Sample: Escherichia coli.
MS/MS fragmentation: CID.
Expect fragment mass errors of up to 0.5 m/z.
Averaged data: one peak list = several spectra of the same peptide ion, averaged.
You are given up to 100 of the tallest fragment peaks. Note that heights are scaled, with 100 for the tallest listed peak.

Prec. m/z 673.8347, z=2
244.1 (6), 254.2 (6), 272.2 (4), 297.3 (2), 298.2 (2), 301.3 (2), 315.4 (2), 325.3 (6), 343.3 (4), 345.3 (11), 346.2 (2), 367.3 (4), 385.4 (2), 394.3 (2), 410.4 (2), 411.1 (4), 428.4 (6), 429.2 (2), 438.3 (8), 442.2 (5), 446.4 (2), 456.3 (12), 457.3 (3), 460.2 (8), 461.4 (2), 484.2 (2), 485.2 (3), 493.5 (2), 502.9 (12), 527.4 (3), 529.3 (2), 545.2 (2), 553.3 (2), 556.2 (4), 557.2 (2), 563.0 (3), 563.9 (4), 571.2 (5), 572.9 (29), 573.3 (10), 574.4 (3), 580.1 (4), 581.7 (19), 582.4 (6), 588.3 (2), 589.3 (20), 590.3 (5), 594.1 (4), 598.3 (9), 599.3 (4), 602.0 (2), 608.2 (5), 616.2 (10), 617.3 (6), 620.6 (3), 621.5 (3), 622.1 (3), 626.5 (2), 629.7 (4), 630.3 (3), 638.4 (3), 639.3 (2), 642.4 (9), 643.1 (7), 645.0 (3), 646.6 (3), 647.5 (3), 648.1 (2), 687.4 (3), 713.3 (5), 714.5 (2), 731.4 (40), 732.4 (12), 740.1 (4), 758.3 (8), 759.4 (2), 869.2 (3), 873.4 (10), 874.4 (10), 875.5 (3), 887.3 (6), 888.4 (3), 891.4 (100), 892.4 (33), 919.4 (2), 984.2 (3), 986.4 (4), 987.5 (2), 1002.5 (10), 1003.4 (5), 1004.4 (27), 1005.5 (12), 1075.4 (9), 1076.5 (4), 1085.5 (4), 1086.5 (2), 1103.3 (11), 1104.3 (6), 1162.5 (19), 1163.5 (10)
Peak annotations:
891.4: y8
731.4: y7
892.4: y8 isotope
572.9: y11-H2O^2+
1004.4: y9
589.3: y5
581.7: y11^2+
1162.5: y11
456.3: b5
502.9: y9^2+
732.4: y7 isotope
1005.5: y9 isotope
345.3: y3
1103.3: b11
874.4: y8-NH3
1163.5: y11 isotope
873.4: y8-H2O
616.2: b6
1002.5: b10
1075.4: y10
642.4: y6-H2O
598.3: b6-H2O
438.3: b5-H2O
460.2: y4
758.3: b8
254.2: b3-H2O
887.3: b9
1104.3: b11 isotope
325.3: b4-H2O
1003.4: b10 isotope
590.3: y5 isotope
442.2: y4-H2O
713.3: y7-H2O
343.3: b4
1076.5: y10 isotope
1085.5: b11-H2O
272.2: b3
599.3: b6-H2O isotope
986.4: y9-H2O
457.3: b5 isotope
875.5: y8-NH3 isotope
687.4: b7
888.4: b9 isotope
1086.5: b11-H2O isotope
759.4: b8 isotope
461.4: y4 isotope
Hits:
1. LASALC(+57.02)AAEDTPK	99%
Elemental formula: C56H95N15O21S | Calculated monoisotopic mass: 1345.6548 Da | Explained intensity: 76% | Protein's organism: Escherichia coli